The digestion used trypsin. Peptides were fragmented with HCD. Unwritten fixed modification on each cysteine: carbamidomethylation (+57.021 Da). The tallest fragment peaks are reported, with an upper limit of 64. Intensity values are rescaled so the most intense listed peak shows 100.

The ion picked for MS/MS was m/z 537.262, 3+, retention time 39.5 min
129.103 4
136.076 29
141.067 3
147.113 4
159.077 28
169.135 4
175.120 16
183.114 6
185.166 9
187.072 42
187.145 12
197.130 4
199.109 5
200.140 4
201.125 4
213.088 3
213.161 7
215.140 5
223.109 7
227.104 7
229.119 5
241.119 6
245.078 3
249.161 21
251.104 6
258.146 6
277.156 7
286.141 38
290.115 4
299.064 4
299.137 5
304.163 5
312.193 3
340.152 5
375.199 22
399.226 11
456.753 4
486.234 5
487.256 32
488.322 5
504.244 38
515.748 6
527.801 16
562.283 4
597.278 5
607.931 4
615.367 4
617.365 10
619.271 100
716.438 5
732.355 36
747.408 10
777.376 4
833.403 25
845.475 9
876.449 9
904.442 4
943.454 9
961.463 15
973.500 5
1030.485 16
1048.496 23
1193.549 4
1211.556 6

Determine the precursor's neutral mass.
The expression (m/z − 1.00728) × 3 evaluates to 1608.764 Da.

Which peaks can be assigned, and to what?
y1 +R 175.120
y2 +E 304.163
y3 +A 375.199
y4 +E 504.244
y5 +D 619.271
y6 +L 732.355
y7 +T 833.403
y8 +A 904.442
y9 +G 961.463
y10 +S 1048.496
y11 +Y 1211.556
b2 +DA 187.072
b3 +V 286.141
b4 +L 399.226
b8 777.376
y4-H2O 486.234
y9-H2O 943.454
y10-H2O 1030.485
y10-H2O++ 515.748
y11-H2O 1193.549
y11-H2O++ 597.278
b10-H2O 973.500
a2 159.077
a3 258.146
int VL-CO 185.166
int TL-CO 187.145
int TL-H2O 197.130
int LD-CO 201.125
int VL 213.161
int TL 215.140
int YS-CO 223.109
int LD 229.119
int DE 245.078
int LY-CO 249.161
int YS 251.104
int LY 277.156
imm Y 136.076

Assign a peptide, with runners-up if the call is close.
DAVLYSGATLDEAER, probability 0.99

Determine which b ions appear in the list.
b2, b3, b4 and b8.

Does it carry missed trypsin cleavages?
No site was missed.

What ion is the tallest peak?
That peak, m/z 619.271, is y5: the last 5 residues (DEAER), charge 1+.

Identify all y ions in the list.
y1, y2, y3, y4, y5, y6, y7, y8, y9, y10 and y11.